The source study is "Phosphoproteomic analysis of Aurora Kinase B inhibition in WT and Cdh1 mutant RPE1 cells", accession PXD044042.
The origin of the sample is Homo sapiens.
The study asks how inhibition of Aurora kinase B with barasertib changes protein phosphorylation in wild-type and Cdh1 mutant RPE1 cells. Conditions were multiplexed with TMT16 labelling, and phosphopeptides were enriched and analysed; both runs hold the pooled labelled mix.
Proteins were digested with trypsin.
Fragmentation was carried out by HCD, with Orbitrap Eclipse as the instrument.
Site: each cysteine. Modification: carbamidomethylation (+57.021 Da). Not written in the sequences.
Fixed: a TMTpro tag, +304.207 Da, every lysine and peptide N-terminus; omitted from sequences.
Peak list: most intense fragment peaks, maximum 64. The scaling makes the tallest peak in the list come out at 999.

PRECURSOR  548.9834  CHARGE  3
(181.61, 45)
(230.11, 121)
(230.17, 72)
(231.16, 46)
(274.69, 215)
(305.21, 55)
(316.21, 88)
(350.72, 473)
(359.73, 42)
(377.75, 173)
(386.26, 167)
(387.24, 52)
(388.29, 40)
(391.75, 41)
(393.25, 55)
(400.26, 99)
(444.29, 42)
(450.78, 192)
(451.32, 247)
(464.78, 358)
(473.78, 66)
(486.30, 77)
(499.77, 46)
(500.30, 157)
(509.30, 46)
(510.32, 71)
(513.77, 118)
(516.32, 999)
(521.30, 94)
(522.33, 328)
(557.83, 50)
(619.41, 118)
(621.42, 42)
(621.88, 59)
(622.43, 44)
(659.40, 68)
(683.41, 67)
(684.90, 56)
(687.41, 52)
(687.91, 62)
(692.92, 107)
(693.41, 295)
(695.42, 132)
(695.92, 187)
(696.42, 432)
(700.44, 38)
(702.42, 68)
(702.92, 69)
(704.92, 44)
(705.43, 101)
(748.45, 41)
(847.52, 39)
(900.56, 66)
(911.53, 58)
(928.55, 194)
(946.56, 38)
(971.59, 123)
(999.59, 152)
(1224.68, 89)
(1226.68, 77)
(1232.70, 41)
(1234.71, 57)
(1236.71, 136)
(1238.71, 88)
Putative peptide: RLGS(ph)VEAPK
Estimated confidence: 99%
PTMs: phosphorylation on S4 | Calculated monoisotopic mass: 1643.9257 Da | Matched intensity: 43% | Cleavages seen: 7 of 8 | Protein: 28S rRNA (cytosine(4447)-C(5))-methyltransferase (NOP2, P46087) | Residues: 55-63 | Taxon: Homo sapiens | Precursor neutral mass: 1643.928 Da | Residues the ladder does not order: L2-G3
Matched peaks: 231.16 [b1 2+], 274.69 [y2 2+], 305.21 [intact tag], 316.21 [b3 2+], 350.72 [b4-H3PO4 2+], 400.26 [b5-H3PO4 2+], 451.32 [y1], 464.78 [b6-H3PO4 2+], 500.30 [b7-H3PO4 2+], 513.77 [b6 2+], 516.32 [parent-H3PO4 3+], 619.41 [y3], 700.44 [b4-H3PO4], 748.45 [y4], 847.52 [y5], 928.55 [b6-H3PO4], 999.59 [b7-H3PO4]